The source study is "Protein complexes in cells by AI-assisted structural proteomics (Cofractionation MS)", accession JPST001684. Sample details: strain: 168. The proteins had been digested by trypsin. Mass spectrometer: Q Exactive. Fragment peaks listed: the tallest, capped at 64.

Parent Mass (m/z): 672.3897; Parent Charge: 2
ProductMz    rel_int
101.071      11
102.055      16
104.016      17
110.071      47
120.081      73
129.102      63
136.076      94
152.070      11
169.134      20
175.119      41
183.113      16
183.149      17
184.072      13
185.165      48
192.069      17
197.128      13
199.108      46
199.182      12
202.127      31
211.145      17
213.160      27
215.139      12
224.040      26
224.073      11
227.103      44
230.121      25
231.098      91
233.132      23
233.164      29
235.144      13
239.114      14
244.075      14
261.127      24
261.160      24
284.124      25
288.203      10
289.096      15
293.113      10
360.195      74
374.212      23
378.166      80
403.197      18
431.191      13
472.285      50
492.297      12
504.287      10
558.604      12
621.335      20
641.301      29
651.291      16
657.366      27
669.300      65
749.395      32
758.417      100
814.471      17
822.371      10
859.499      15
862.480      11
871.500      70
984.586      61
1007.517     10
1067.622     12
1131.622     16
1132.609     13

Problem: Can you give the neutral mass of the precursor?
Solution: The calculation (m/z − 1.00728) × 2 returns 1342.765 Da.

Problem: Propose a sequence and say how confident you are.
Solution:
* LVM(+15.99)LLTNAPSIR: 99%

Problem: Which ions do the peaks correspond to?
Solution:
- 175.119: y(1)+
- 288.203: y(2)+
- 472.285: y(4)+
- 657.366: y(6)+
- 758.417: y(7)+
- 871.500: y(8)+
- 984.586: y(9)+
- 1131.622: y(10)+
- 213.160: b(2)+
- 360.195: b(3)+
- 1067.622: y(10)-CH4SO+
- 185.165: a(2)+
- 374.212: internal M(+15.99)LL